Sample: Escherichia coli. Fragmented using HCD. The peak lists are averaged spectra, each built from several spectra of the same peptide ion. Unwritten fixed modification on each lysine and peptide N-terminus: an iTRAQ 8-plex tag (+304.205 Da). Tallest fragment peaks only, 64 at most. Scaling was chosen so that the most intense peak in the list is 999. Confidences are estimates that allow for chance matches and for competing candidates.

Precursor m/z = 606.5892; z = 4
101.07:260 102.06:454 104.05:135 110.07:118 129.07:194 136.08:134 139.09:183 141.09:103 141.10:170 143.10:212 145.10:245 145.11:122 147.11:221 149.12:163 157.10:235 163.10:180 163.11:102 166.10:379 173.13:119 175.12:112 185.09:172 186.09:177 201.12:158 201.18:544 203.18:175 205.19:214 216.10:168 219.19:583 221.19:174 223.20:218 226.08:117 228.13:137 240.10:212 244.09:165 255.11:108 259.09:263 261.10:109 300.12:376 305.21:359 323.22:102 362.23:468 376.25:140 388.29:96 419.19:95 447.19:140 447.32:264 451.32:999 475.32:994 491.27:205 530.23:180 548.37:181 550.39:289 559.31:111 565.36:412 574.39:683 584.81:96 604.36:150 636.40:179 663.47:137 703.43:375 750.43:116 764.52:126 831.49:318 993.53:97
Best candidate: GLVEQTNASLLNENANK
Probability: 99%
Modified residues: only the fixed ones
Formula: C89[13C]14H175N29[15N]2O35
Matched intensity: 39%
Bonds covered: 10 of 16
Protein: Anaerobic ribonucleoside-triphosphate reductase (nrdD, P28903)
Annotated peaks: Q immonium = 101.07, E immonium = 102.06, whole tag = 305.21, b1 = 362.23, a2 = 447.32, y1 = 451.32, b2 = 475.32, y2 = 565.36, b3 = 574.39, y3 = 636.40, b4 = 703.43, y4 = 750.43, b5 = 831.49, y6 = 993.53